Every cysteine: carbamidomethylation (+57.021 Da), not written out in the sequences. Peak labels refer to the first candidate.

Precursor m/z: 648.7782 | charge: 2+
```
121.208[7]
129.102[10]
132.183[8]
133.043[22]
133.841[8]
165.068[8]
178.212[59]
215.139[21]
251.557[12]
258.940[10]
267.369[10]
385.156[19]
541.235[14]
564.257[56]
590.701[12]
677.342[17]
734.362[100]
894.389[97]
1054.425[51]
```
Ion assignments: 133.04: immonium C(cam) | 215.14: a_2 | 385.16: b_3-H2O | 564.26: y_5 | 677.34: y_6 | 734.36: y_7 | 894.39: y_8 | 1054.43: y_9
Leading candidate: ELCCGLSAACR
Reliability: almost certain
PTMs: only the fixed ones
Formula: C49H85N17O18S3
Calculated monoisotopic mass: 1295.5421 Da
Precursor mass error: -0.2 ppm
Intensity explained: 71%
Bond coverage: 5 of 10
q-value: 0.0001
Residues the ladder does not order: E1-L2, S7-R11

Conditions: Species listed for the study: Spodoptera frugiperda and Trichoplusia ni. The protease used was trypsin. The software merged each recognised isotope cluster into one peak at charge 1.